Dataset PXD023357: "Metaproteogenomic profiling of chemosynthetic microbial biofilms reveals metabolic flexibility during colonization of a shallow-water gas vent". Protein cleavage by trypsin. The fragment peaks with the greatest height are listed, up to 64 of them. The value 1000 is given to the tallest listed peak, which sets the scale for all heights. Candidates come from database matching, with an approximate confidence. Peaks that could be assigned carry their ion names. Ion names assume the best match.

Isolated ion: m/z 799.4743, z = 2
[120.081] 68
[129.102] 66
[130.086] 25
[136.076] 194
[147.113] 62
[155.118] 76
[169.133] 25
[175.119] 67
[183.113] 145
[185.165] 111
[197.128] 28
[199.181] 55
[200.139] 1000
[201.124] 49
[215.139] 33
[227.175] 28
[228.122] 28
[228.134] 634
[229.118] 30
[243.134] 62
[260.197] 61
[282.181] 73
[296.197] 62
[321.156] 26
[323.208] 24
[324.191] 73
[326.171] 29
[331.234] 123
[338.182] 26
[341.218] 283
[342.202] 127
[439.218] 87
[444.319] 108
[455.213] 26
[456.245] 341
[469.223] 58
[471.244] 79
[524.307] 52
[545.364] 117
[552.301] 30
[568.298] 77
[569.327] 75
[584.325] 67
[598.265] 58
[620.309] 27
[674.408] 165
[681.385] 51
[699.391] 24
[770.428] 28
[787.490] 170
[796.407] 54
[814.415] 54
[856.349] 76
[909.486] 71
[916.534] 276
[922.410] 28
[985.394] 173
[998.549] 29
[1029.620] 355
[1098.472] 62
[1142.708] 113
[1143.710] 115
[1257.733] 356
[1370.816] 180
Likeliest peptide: no peptide assigned